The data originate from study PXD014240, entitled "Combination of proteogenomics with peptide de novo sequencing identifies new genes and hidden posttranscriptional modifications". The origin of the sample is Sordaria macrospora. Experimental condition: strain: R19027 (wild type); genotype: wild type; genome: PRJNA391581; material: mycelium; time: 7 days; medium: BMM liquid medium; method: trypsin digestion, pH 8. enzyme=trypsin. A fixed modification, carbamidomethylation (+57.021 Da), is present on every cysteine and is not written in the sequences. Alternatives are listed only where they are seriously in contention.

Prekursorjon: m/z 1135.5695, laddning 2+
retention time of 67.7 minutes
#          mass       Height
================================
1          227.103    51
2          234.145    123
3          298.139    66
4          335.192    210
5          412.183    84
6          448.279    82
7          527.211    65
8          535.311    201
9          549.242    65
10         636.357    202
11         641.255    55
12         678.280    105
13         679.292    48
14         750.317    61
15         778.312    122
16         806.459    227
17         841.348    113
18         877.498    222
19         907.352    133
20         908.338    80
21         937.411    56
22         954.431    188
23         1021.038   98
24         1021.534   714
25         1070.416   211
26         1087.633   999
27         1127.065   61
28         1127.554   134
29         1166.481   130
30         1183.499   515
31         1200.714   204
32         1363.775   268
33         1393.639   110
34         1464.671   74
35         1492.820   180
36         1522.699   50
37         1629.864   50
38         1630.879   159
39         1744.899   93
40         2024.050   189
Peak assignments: y(2) +SK = 234.145, y(3) +T = 335.192, y(4) +L = 448.279, y(5) +S = 535.311, y(6) +T = 636.357, y(8) +GL = 806.459, y(9) +A = 877.498, y(11) +PI = 1087.633, y(12) +L = 1200.714, y(13) +Y = 1363.775, y(14) +E = 1492.820, y(15) +H = 1629.864, y(19) 2+ = 1021.038, b(5) = 527.211, b(6) +N = 641.255, b(7) +H = 778.312, b(8) +E = 907.352, b(9) +Y = 1070.416, b(10) +L = 1183.499, b(12) +PI = 1393.639, b(13) +A = 1464.671, y(19)-NH3 = 2024.050, b(10)-NH3 = 1166.481, a(7) = 750.317, precursor-NH3 2+ = 1127.065, int PE = 227.103, int PEA = 298.139, int PEAN = 412.183, int PEANH = 549.242, int PEANHE = 678.280
Rank 1: NDPEANHEYLPIAGLTSLTSK
Estimated confidence: 99%
Mods: none | Calculated monoisotopic mass: 2269.1226 Da | Cleavages seen: 14 of 20 | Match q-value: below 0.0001 | Protein: Aspartate aminotransferase (SMACR_01203, A0A8S8ZXZ0) | Observed mass: 2269.124 Da